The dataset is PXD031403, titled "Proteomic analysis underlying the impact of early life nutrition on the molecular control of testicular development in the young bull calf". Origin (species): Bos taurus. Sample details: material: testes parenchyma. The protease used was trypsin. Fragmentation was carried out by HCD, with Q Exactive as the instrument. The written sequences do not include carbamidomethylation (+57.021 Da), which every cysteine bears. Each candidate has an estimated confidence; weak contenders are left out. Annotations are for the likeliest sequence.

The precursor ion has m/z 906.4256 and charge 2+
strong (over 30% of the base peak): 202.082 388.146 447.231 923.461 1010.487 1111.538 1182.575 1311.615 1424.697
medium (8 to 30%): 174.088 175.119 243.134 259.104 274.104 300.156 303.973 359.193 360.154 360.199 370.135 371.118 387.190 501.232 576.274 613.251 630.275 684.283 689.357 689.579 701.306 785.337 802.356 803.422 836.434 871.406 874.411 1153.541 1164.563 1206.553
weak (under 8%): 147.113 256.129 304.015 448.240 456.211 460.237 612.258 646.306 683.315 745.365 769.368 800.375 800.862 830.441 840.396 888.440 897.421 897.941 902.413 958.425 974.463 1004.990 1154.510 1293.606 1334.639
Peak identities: y1 +R 175.119, y3 +GQ 360.199, y4 +S 447.231, y5 +E 576.274, y6 +L 689.357, y7 +F 836.434, y8 +S 923.461, y9 +S 1010.487, y10 +T 1111.538, y11 +A 1182.575, y12 +E 1311.615, y13 +L 1424.697, b2 +NS 202.082, b3 +G 259.104, b4 +E 388.146, b5 +L 501.232, b6 +E 630.275, b7 +A 701.306, b8 +T 802.356, y11-H2O 1164.563, y12-H2O 1293.606, y16-H2O^2 840.396, b4-H2O 370.135, b4-NH3 371.118, b6-H2O 612.258, b6-NH3 613.251, b7-NH3 684.283, b8-NH3 785.337, a2 174.088, a4 360.154, precursor-H2O^2 897.421, int EL 243.134, int SGE 274.104, int GEL 300.156, int SGEL 387.190
Putative peptide: NSGELEATSSFLESGQR
Assignment confidence: near certain, 99%
Monoisotopic mass: 1810.8333 Da
Precursor mass error: +1.8 ppm
Intensity explained: 79%
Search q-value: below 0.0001
Taxon: Bos taurus
Neutral mass: 1810.837 Da